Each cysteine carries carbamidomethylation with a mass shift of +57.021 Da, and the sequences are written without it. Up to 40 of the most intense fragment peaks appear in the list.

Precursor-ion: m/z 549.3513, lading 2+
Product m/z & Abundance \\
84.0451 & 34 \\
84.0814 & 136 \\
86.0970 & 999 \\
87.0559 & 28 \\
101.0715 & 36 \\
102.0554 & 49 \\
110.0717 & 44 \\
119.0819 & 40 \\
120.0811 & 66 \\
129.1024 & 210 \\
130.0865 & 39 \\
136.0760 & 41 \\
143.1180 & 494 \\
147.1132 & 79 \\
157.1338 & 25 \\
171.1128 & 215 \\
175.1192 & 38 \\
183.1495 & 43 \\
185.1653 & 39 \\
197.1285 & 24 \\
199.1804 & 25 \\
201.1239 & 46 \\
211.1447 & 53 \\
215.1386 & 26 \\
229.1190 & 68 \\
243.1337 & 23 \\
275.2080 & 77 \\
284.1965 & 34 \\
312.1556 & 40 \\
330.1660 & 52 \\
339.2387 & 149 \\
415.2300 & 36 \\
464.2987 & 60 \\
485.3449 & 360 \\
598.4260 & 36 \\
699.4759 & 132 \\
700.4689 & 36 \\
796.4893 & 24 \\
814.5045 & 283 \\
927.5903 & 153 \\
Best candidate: GIIDTIPLKK
Posterior probability: 0.99
Formula: C51H92N12O14; Monoisotopic mass: 1096.6856 Da; Error: +2.2 ppm; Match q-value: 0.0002
Fragment matches:
mz,ion
86.0970,immonium L/I
143.1180,a2
485.3449,y4
814.5045,y7
171.1128,b2
129.1024,y1-H2O
927.5903,y8
339.2387,internal PLK
84.0814,immonium K-NH3
699.4759,y6
147.1132,y1
275.2080,y2
229.1190,internal ID
464.2987,y8^2
211.1447,internal IP
330.1660,internal IDT
201.1239,internal ID-CO
183.1495,internal IP-CO
312.1556,internal IDT-H2O
130.0865,y1-NH3
598.4260,y5
284.1965,b3
215.1386,internal TI
796.4893,y7-H2O
197.1285,internal TI-H2O

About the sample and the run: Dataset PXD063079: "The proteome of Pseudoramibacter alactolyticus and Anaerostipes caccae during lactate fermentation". Species listed for the study: Anaerostipes caccae and Pseudoramibacter alactolyticus. The sample: material: cells; time: mid-exponential phase. Proteins were cut into peptides with trypsin. Fragmentation by HCD; spectra measured on Q Exactive.